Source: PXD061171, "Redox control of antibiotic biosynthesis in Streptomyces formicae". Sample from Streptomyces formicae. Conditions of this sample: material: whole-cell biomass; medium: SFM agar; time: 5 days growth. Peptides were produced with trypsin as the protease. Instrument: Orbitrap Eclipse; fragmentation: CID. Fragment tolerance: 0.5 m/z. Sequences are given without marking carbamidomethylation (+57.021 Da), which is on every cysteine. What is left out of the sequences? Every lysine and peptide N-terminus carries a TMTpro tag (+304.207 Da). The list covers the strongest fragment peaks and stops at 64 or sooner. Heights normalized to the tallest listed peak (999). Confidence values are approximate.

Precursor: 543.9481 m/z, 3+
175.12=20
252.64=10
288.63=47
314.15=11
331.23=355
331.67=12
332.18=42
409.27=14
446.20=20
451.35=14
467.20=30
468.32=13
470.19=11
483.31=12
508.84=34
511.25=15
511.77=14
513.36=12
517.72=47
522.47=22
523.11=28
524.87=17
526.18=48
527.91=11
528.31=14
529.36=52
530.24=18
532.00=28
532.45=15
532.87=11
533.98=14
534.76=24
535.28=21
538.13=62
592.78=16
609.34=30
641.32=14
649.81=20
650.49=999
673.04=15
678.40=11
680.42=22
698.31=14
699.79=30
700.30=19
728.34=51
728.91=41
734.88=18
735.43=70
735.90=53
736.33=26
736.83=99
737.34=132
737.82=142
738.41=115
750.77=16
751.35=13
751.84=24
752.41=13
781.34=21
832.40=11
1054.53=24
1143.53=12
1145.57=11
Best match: RDWSTAYDVGR (99%)
Calculated mass: 1628.8232 Da; Precursor mass error: -0.4 ppm; Intensity explained: 52%; Bond coverage: 7 of 10; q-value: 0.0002; Protein's organism: Streptomyces formicae
Peak identities: 175.12 is y1; 288.63 is b2++; 331.23 is y3; 538.13 is precursor-H2O+++; 609.34 is y5; 650.49 is b8++; 680.42 is y6; 699.79 is b9++; 728.34 is b10++; 781.34 is y7; 1054.53 is y9